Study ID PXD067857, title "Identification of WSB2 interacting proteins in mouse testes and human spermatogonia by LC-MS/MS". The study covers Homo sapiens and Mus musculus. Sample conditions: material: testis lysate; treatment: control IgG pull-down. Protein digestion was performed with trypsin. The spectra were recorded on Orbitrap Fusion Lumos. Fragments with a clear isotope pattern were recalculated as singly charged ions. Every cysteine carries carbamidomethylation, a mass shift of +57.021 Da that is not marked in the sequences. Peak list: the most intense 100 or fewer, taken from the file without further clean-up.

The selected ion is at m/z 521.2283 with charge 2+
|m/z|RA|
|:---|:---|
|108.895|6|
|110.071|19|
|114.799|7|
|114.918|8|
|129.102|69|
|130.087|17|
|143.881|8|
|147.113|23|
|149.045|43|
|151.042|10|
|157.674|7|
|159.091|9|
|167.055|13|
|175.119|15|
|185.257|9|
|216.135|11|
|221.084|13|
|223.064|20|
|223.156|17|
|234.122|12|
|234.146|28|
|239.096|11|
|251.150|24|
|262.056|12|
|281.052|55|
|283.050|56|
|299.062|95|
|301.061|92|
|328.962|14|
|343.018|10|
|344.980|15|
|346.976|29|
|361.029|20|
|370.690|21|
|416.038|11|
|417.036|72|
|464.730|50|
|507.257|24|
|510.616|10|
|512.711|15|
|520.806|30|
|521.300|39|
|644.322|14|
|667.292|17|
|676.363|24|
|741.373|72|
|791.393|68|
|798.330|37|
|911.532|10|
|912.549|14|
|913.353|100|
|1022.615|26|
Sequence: KDMCSWSK
Probability correct: 99%
Modified residues: only the fixed ones; Chemical formula: C43H68N12O14S2; Calculated mass: 1040.4419 Da; Precursor mass error: +0.1 ppm; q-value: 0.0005; Precursor neutral mass: 1040.442 Da
Fragment assignments:
* 129.102 = y1-H2O
* 130.087 = y1-NH3
* 147.113 = y1
* 159.091 = W immonium
* 216.135 = a2
* 234.146 = y2
* 507.257 = y4
* 512.711 = p-NH3++
* 667.292 = y5
* 798.330 = y6
* 913.353 = y7